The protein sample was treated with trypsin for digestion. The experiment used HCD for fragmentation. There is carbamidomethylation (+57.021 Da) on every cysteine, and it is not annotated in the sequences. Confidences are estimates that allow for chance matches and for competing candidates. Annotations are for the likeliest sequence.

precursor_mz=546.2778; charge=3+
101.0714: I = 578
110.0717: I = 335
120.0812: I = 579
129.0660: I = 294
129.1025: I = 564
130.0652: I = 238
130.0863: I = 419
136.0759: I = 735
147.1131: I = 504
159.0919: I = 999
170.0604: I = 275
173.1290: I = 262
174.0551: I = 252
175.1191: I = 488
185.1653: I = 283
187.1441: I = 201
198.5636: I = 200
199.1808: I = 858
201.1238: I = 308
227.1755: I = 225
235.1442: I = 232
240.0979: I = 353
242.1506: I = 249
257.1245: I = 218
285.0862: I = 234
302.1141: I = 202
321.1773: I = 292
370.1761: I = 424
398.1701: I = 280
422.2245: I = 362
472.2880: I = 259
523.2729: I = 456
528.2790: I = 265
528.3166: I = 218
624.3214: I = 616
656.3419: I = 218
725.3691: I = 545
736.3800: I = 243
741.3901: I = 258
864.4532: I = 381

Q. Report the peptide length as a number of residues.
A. The peptide is 14 residues long.

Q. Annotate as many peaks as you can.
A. 147.1131: y1, 321.1773: y3, 422.2245: y4, 523.2729: y5, 624.3214: y6, 725.3691: y7, 302.1141: b2, 528.2790: b4, 656.3419: b5, 129.1025: y1-H2O, 130.0863: y1-NH3, 285.0862: b2-NH3, 398.1701: b3-NH3, 101.0714: imm. Q, 159.0919: imm. W

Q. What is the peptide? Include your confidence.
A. WN(+0.98)LLQQQTTTTSSK
Posterior probability: 0.99

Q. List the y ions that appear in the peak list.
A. y1, y3, y4, y5, y6 and y7.

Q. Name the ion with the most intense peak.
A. m/z 159.0919 corresponds to imm. W, i.e. the immonium ion of tryptophan.

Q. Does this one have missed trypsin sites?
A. None.

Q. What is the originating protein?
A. Keratin, type II cytoskeletal 4 (KRT4, P19013), residues 169 to 182.